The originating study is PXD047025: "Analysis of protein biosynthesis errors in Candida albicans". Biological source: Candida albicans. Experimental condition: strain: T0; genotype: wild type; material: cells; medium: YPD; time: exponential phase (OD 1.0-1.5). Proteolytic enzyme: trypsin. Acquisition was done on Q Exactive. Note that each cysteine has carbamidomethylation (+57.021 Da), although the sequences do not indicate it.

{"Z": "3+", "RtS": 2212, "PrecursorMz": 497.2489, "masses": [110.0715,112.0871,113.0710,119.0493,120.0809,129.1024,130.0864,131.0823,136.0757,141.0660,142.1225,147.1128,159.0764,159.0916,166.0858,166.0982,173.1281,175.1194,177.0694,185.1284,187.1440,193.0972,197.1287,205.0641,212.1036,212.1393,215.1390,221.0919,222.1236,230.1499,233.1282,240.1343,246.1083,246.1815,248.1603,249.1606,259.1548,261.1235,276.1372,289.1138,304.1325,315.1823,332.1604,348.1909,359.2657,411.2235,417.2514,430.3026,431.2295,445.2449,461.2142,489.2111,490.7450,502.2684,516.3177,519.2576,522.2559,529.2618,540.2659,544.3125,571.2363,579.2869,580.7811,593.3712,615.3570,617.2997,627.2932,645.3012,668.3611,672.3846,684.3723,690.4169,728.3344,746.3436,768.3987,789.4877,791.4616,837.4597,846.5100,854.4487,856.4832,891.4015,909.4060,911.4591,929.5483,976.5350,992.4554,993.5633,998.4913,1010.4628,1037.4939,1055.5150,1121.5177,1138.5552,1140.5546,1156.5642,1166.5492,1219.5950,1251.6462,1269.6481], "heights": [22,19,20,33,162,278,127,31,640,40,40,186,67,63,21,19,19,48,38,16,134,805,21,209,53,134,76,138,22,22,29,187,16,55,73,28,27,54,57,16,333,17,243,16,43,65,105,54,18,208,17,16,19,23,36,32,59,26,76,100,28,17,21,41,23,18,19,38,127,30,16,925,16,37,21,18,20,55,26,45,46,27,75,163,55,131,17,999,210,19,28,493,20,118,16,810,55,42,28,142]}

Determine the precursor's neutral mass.
Neutral mass: 1488.725 Da; formula: (m/z − 1.00728) × 3.

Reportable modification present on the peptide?
No modification to report.

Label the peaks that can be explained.
147.1128: y(1) +K
248.1603: y(2) +T
411.2235: y(3) +Y
540.2659: y(4) +E
668.3611: y(5) +K
911.4591: y(7) +GW
998.4913: y(8) +S
1055.5150: y(9) +G
1156.5642: y(10) +T
1269.6481: y(11) +I
221.0919: b(2) +GY
129.1024: y(1)-H2O
130.0864: y(1)-NH3
230.1499: y(2)-H2O
522.2559: y(4)-H2O
490.7450: y(8)-H2O 2+
519.2576: y(9)-H2O 2+
1138.5552: y(10)-H2O
1251.6462: y(11)-H2O
193.0972: a(2)
131.0823: internal TG-CO
141.0660: internal TG-H2O
159.0764: internal TG
187.1440: internal IT-CO
197.1287: internal IT-H2O
215.1390: internal IT
246.1083: internal TGS
315.1823: internal WK
136.0757: immonium Y
159.0916: immonium W

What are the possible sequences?
GYITGSGWKEYTK (confidence 99%)

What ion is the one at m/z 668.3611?
The annotation at m/z 668.3611 is y(5), which stands for the last 5 residues (KEYTK), charge 1+.

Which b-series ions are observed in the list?
b2.

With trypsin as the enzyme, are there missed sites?
The peptide has 1, after K9.